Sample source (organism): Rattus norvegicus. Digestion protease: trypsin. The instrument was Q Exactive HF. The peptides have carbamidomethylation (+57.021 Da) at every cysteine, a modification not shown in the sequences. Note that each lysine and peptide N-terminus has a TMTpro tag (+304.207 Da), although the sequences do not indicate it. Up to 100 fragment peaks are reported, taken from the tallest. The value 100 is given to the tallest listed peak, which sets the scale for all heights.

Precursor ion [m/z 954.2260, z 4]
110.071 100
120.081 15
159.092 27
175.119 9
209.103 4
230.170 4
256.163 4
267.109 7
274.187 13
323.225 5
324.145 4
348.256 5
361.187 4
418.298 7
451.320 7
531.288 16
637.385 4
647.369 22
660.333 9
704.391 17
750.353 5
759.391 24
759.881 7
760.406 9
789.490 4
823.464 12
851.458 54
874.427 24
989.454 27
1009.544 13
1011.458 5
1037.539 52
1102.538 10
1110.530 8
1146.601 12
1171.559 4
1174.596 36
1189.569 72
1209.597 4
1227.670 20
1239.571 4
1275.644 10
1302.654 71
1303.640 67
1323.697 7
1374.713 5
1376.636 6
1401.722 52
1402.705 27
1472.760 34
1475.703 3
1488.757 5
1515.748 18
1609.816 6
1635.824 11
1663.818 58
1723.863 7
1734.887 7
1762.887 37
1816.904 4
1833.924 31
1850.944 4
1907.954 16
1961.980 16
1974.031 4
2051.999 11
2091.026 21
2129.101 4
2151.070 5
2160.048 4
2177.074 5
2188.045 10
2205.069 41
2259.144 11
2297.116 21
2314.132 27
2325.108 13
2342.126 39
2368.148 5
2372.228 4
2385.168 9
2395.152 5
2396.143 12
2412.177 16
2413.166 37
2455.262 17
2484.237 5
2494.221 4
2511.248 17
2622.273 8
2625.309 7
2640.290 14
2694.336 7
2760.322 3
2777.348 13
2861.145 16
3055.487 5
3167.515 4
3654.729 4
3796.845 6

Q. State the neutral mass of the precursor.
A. 3812.875 Da, where the mass equals 4 times (m/z − 1.00728).

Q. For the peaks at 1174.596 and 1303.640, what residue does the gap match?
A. The observed gap, 129.044, agrees with the residue mass of glutamate (E), 129.043.

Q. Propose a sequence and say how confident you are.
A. LNDGFWHEVNFVAQENHAVISIDDVEGAEVR (confident, 99%)

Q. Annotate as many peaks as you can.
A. {"110.071": "imm. H", "120.081": "imm. F", "159.092": "imm. W", "175.119": "y1", "209.103": "int HA", "267.109": "int HE", "274.187": "y2", "324.145": "int WH", "361.187": "int VNF", "418.298": "b1", "531.288": "y5", "647.369": "b3", "660.333": "y6", "704.391": "b4", "823.464": "a5", "851.458": "b5", "874.427": "y8", "989.454": "y9", "1009.544": "a6", "1037.539": "b6", "1102.538": "y10", "1146.601": "a7", "1171.559": "b17^2+", "1174.596": "b7", "1189.569": "y11", "1275.644": "a8", "1302.654": "y12", "1303.640": "b8", "1374.713": "a9", "1401.722": "y13", "1402.705": "b9", "1472.760": "y14", "1609.816": "y15", "1635.824": "a11", "1663.818": "b11", "1723.863": "y16", "1734.887": "a12", "1762.887": "b12", "1816.904": "b13-NH3", "1833.924": "b13", "1961.980": "b14", "2051.999": "y19", "2091.026": "b15", "2151.070": "y20", "2177.074": "a16", "2188.045": "b16-NH3", "2205.069": "b16", "2314.132": "a17", "2325.108": "b17-NH3", "2342.126": "b17", "2385.168": "a18", "2395.152": "b18-H2O", "2396.143": "b18-NH3", "2412.177": "y22", "2413.166": "b18", "2494.221": "b19-H2O", "2511.248": "y23", "2622.273": "y24-H2O", "2625.309": "b20", "2640.290": "y24", "2694.336": "b21-H2O", "2760.322": "y25-NH3", "2777.348": "y25", "3055.487": "b24", "3167.515": "y28"}

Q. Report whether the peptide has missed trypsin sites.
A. Missed cleavages: none.

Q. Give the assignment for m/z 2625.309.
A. The peak at m/z 2625.309 comes from b20, that is, the first 20 residues (LNDGFWHEVNFVAQENHAVI), charge 1+.

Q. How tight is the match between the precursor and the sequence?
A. The deviation from the calculated m/z of 954.2253 is +0.8 ppm.